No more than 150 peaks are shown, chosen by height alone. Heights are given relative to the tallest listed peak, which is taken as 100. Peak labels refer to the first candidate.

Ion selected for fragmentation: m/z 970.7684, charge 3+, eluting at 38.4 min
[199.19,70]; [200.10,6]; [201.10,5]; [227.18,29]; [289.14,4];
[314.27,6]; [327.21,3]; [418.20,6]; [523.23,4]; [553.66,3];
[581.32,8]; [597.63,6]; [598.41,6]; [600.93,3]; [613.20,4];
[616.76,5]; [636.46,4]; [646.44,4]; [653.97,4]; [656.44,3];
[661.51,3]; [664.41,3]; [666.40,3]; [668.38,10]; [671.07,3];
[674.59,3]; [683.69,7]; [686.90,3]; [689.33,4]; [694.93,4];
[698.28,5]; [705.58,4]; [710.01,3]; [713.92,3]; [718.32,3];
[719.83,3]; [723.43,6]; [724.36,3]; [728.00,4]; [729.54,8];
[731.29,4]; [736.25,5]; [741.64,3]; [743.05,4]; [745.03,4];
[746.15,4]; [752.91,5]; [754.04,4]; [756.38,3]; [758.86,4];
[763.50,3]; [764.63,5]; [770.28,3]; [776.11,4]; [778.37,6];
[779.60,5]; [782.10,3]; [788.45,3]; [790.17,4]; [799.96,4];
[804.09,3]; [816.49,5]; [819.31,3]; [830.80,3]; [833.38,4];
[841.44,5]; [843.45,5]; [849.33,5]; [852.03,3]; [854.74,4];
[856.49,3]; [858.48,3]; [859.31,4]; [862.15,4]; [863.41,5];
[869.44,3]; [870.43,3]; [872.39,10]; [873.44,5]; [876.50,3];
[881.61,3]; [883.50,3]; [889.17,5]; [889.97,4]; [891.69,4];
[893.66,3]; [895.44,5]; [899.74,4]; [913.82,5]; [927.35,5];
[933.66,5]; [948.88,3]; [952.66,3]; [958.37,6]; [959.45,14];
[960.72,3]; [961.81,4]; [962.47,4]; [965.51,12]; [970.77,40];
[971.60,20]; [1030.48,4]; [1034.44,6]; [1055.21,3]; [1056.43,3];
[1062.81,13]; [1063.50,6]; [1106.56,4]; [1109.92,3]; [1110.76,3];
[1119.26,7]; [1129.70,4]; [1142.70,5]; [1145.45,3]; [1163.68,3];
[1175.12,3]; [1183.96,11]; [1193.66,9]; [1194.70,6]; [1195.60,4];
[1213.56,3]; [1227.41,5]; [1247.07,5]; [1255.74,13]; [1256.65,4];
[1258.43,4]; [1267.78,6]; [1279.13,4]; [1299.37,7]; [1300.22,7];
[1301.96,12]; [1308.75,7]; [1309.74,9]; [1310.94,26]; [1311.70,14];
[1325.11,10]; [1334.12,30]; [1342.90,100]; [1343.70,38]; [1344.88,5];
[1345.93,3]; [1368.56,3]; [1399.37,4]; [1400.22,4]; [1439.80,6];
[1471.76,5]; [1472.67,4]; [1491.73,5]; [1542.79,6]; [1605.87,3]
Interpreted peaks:
  199.19 a2
  227.18 b2
  418.20 y4
  581.32 y5
  668.38 y6
  872.39 y8
  873.44 y8 isotope
  959.45 y9
  1062.81 y19(2+)
  1106.56 y10
  1183.96 y21(2+)
  1193.66 y11
  1194.70 y11 isotope
  1255.74 y23(2+)
  1342.90 y25(2+)
  1368.56 b13
Putative peptide: IISSGSEIGNHSWAYDSM[Oxidation]SGM[Oxidation]SYSAIK
Estimated confidence: 0.99
Next best: -
Modified residues: oxidation on M18 and oxidation on M21
Formula: C124H188N32O45S2
Backbone bonds with an ion: 12 of 26
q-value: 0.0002
Protein: cellulase (Ccel_0286, B8I593)
Location: 154-180
Observed mass: 2909.283 Da
Stretches of unproven order: G5-S6, E7-I8, G9-W13, A14-D16, G20-M21, S24-K27

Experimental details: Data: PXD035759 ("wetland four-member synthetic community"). Conditions of this sample: organism: Ruminiclostridium cellulolyticum + Desulfovibrio vulgaris + Methanospirillum hungatei + Methanosaeta concilii; strain: H10 + Hildenborough + JF-1 + GP6; material: cells (quad-culture cell pellet); medium: modified VM medium with 10 g/L cellulose. Cleavage enzyme: trypsin. Spectra were recorded on LTQ Orbitrap Elite using HCD fragmentation. MS2 resolution: low (0.5 m/z tolerance).